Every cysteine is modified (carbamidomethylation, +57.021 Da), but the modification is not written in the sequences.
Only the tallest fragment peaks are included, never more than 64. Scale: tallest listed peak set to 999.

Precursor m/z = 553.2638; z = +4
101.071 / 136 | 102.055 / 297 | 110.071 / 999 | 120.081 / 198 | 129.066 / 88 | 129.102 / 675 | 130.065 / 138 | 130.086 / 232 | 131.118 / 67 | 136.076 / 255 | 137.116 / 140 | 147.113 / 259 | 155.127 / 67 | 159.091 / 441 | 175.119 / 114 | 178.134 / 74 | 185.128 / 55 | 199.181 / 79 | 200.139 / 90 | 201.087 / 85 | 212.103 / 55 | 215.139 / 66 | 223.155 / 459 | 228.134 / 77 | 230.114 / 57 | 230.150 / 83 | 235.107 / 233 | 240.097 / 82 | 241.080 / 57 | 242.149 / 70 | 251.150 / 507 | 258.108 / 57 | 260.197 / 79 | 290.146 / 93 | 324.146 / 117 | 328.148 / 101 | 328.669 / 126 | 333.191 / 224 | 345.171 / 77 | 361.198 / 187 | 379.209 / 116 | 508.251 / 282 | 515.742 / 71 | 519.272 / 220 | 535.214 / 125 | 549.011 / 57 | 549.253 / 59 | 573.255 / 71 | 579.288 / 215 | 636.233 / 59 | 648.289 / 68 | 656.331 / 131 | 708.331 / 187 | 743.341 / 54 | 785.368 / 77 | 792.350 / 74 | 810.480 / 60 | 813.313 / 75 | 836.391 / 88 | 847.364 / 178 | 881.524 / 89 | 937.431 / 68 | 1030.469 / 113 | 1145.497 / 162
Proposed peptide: HLQEAEQTKN[Deamidated]SGTEHWWK
ID confidence: 99%
Modified residues: deamidation on N10
Share of listed intensity explained: 72%
Cleavages seen: 14 of 17
Source protein: Importin-9 (IPO9, Q96P70)
Organism: Homo sapiens
Measured neutral mass: 2209.026 Da
Order not shown by the fragments: H1-L2, S11-T13
Interpreted peaks:
101.071 / 136 immonium Q | 102.055 / 297 immonium E | 110.071 / 999 immonium H | 120.081 / 198 none | 129.066 / 88 none | 129.102 / 675 y_1-H2O | 130.065 / 138 none | 130.086 / 232 y_1-NH3 | 131.118 / 67 none | 136.076 / 255 none | 137.116 / 140 none | 147.113 / 259 y_1 | 155.127 / 67 none | 159.091 / 441 immonium W | 175.119 / 114 none | 178.134 / 74 none | 185.128 / 55 none | 199.181 / 79 none | 200.139 / 90 none | 201.087 / 85 int. EA | 212.103 / 55 int. QT-H2O | 215.139 / 66 none | 223.155 / 459 a_2 | 228.134 / 77 none | 230.114 / 57 int. QT | 230.150 / 83 int. TK | 235.107 / 233 none | 240.097 / 82 int. QE-H2O | 241.080 / 57 none | 242.149 / 70 int. LQ | 251.150 / 507 b_2 | 258.108 / 57 int. QE | 260.197 / 79 none | 290.146 / 93 b_5++ | 324.146 / 117 int. HW | 328.148 / 101 none | 328.669 / 126 y_4++ | 333.191 / 224 y_2 | 345.171 / 77 none | 361.198 / 187 b_3-H2O | 379.209 / 116 b_3 | 508.251 / 282 b_4 | 515.742 / 71 y_8++ | 519.272 / 220 y_3 | 535.214 / 125 none | 549.011 / 57 precursor-NH3++++ | 549.253 / 59 none | 573.255 / 71 y_9++ | 579.288 / 215 b_5 | 636.233 / 59 none | 648.289 / 68 none | 656.331 / 131 y_4 | 708.331 / 187 b_6 | 743.341 / 54 y_12-NH3++ | 785.368 / 77 y_5 | 792.350 / 74 none | 810.480 / 60 none | 813.313 / 75 none | 836.391 / 88 b_7 | 847.364 / 178 none | 881.524 / 89 none | 937.431 / 68 b_8 | 1030.469 / 113 y_8 | 1145.497 / 162 y_9

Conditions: The sample originates from Homo sapiens. The sample: material: breast tumour tissue (FFPE) spiked with super-SILAC mix. Protease for the digest: trypsin. Dissociation method: HCD.